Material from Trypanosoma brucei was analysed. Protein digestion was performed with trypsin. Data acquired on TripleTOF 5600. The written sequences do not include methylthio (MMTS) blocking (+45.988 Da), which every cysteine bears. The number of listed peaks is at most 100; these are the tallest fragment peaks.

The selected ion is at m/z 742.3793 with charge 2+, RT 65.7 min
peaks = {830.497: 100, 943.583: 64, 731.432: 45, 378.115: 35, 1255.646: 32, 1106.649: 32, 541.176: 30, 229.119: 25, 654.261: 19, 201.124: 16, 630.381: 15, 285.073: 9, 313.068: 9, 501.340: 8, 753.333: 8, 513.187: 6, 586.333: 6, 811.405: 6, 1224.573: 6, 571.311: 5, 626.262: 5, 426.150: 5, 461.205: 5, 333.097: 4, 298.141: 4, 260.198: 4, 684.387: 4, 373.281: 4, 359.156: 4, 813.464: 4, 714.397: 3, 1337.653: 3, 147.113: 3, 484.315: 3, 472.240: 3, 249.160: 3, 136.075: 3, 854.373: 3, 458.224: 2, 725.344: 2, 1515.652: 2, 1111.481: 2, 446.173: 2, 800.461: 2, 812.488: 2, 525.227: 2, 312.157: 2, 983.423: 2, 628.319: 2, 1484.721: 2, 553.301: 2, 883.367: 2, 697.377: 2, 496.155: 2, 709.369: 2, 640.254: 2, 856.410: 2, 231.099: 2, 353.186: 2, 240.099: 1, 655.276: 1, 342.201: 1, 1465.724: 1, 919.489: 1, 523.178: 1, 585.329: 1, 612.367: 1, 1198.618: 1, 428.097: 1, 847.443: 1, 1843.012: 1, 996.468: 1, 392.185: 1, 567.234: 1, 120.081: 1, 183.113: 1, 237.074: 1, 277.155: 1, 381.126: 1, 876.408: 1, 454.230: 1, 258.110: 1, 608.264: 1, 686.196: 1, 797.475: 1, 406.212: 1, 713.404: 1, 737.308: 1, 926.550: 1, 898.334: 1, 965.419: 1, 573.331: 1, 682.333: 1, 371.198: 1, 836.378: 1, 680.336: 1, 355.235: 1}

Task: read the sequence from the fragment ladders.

The precursor's neutral mass is 1482.744 Da, given m/z 742.3793 and charge 2+.

y series | from C-terminus | start H2O + H+ (19.018):
y1 147.113: +128.095 = K
y2 260.198: +113.085 = L/I
y3 373.281: +113.083 = L/I
y4 501.340: +128.059 = Q
y5 630.381: +129.041 = E
y6 731.432: +101.051 = T
y7 830.497: +99.065 = V
y8 943.583: +113.086 = L/I
y9 1106.649: +163.066 = Y
y10 1255.646: +148.997 = C(+45.99)
Whole peptide (MH+) minus the last y ion: 228.11 = possibly D + L/I, or E + V, or M + P, or N + N

From a start of one proton (1.007), the b ions read from the N-terminal end:
b2 229.119: +228.112 = possibly D + L/I, or E + V, or M + P
b3 378.115: +148.996 = C(+45.99)
b4 541.176: +163.061 = Y
b5 654.261: +113.085 = L/I
b6 753.333: +99.072 = V
b7 854.373: +101.040 = T
b8 983.423: +129.050 = E
b9 1111.481: +128.058 = Q
b10 1224.573: +113.092 = L/I
b11 1337.653: +113.080 = L/I
The whole peptide (MH+ - H2O) lies 128.09 above the last b ion, matching K

Together the steps give [228.112 Da]CYLVTEQLLK, with each open stretch written as its mass. Leu and Ile weigh the same, so both are written L.

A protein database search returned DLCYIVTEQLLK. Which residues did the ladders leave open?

228.112: DL, 228.111 by calculation
Calculated mass 1482.746 Da; observed 1482.744 Da.

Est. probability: 0.99
Peak identities: y1 +K 147.113, y2 +L 260.198, y3 +L 373.281, y4 +Q 501.340, y5 +E 630.381, y6 +T 731.432, y7 +V 830.497, y8 +I 943.583, y9 +Y 1106.649, y10 +C 1255.646, y10(2+) 628.319, b2 +DL 229.119, b3 +C 378.115, b4 +Y 541.176, b5 +I 654.261, b6 +V 753.333, b7 +T 854.373, b8 +E 983.423, b9 +Q 1111.481, b10 +L 1224.573, b11 +L 1337.653, y4-17 484.315, y5-18 612.367, y6-17 714.397, y7-18 812.488, y7-17 813.464, y8-17 926.550, b7-18 836.378, b8-18 965.419, a2 201.124, a4 513.187, a5 626.262, a6 725.344, internal TE 231.099, internal EQ-18 240.099, internal YI-28 249.160, internal EQ 258.110, internal YI 277.155, internal CY-28 285.073, internal CY 313.068, internal EQL-18 353.186, internal QLL 355.235, internal TEQ 359.156, internal EQL 371.198, internal LCY 426.150, internal VTEQ 458.224, internal TEQL 472.240, internal CYIV 525.227, imm(Y) 136.075